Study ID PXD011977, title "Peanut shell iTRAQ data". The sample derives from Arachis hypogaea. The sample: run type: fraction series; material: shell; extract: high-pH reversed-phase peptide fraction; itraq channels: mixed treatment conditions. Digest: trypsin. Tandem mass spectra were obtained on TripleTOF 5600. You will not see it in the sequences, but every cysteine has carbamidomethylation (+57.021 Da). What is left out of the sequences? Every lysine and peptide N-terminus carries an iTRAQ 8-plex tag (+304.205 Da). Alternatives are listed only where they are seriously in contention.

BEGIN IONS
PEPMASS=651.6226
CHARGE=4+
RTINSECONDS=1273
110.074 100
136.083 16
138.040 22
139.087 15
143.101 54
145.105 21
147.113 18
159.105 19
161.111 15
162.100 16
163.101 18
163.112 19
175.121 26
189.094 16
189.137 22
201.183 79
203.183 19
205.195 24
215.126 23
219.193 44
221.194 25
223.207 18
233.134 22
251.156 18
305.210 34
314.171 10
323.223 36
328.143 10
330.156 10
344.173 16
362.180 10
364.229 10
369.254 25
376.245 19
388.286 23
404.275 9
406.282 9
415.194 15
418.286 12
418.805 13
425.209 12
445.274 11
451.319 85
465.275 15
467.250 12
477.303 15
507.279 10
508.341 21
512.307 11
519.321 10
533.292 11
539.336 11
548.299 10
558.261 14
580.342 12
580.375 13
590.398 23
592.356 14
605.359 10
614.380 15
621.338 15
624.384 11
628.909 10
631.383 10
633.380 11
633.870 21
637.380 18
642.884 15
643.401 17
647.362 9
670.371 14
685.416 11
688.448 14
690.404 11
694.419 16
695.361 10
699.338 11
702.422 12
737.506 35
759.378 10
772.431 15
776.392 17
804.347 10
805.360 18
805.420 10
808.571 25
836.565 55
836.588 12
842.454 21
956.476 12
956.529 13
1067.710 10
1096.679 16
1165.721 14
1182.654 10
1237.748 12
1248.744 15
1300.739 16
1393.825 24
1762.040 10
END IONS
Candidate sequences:
- KVPYSTHLINFDEK - confident
Precursor mass error: -10.5 ppm; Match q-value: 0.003; Organism: Arachis hypogaea; Neutral mass: 2602.461 Da
Fragment matches:
- 110.074: imm H
- 305.210: whole tag
- 364.229: int. HLI
- 369.254: b1++
- 451.319: y1+
- 465.275: int. THLI
- 512.307: b8+++
- 592.356: b5++
- 633.870: b6-H2O++
- 642.884: b6++
- 647.362: prec-NH3++++
- 699.338: int. PYSTHL
- 702.422: b7-H2O++
- 737.506: b1+
- 808.571: a2+
- 836.588: b2+
- 842.454: y4+
- 956.476: y5+
- 1096.679: b4+
- 1165.721: b5-H2O+
- 1182.654: y7+
- 1762.040: b10+